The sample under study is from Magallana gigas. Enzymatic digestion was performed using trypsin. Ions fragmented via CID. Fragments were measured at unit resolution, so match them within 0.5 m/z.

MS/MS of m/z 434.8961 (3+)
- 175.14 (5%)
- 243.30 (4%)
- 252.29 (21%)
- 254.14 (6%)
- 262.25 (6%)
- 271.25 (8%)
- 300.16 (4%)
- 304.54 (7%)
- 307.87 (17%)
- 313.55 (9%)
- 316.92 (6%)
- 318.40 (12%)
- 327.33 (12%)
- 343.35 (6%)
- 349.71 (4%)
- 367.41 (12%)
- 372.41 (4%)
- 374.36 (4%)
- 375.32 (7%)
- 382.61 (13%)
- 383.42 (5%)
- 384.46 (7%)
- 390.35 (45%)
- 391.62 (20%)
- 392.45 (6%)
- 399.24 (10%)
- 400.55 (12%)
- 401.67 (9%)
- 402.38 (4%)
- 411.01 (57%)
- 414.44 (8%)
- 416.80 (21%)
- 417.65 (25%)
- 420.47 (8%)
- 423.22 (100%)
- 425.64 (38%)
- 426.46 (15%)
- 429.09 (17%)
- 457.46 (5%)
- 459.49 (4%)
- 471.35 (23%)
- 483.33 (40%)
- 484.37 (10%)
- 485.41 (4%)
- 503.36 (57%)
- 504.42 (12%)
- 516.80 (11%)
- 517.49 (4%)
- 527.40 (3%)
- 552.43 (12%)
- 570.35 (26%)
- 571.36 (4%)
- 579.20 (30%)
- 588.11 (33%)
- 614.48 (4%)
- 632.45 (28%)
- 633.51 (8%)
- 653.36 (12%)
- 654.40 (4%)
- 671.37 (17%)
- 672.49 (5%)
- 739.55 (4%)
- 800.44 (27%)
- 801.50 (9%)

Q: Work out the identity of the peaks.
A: 252.29 y4 2+ | 271.25 b2 | 307.87 y5-H2O 2+ | 316.92 y5 2+ | 327.33 b6-H2O 2+ | 367.41 y6 2+ | 372.41 y3-H2O | 390.35 y3 | 411.01 y7 2+ | 429.09 parent-H2O 3+ | 457.46 b8 2+ | 483.33 b4 | 484.37 b4 13C | 503.36 y4 | 504.42 y4 13C | 516.80 y9 2+ | 570.35 b5 | 571.36 b5 13C | 579.20 b10 2+ | 614.48 y5-H2O | 632.45 y5 | 633.51 y5 13C | 653.36 b6-H2O | 671.37 b6 | 672.49 b6 13C | 800.44 b7 | 801.50 b7 13C

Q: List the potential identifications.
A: NRPDSTELSRK
Confidence: secure